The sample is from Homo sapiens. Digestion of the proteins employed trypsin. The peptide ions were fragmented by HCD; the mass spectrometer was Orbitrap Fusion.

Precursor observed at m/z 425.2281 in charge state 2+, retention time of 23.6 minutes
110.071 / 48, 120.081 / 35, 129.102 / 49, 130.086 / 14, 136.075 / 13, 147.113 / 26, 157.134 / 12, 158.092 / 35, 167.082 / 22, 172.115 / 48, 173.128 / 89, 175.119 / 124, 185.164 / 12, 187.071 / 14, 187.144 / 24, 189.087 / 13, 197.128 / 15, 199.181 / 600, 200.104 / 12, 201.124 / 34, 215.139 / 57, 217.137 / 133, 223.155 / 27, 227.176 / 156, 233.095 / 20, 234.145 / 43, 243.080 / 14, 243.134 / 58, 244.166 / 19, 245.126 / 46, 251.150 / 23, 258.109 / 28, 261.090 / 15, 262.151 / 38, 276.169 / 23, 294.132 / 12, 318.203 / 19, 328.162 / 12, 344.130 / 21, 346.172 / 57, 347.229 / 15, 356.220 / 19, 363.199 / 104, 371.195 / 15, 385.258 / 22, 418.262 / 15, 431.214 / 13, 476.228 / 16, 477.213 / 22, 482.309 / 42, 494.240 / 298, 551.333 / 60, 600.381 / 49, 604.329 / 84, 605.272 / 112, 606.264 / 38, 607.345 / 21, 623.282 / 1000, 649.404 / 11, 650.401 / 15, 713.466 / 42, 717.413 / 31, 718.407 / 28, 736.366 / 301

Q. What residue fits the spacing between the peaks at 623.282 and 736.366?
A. The separation is 113.084, consistent with leucine or isoleucine (L/I) at residue mass 113.084.

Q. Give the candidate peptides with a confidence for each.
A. LLEMTSR (very strong)

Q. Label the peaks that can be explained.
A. 623.282: y5 | 199.181: a2 | 736.366: y6 | 494.240: y4 | 227.176: b2 | 175.119: y1 | 605.272: y5-18 | 363.199: y3 | 243.134: internal LE | 346.172: y3-17 | 215.139: internal LE-28 | 245.126: y2-17 | 262.151: y2 | 158.092: y1-17 | 477.213: y4-17 | 233.095: internal MT | 356.220: b3 | 476.228: y4-18 | 261.090: internal EM | 243.080: internal EM-18 | 189.087: internal TS

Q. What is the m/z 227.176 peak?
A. mz=227.176; ion=b2; description=the first 2 residues (LL), charge 1+

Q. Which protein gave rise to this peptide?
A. Ribosomal RNA processing protein 1 homolog B (RRP1B, Q14684), residues 307 to 313.

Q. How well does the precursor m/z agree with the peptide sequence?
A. Calculation gives m/z 425.2286, hence an error of -1.1 ppm.

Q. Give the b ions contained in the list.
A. b2 and b3.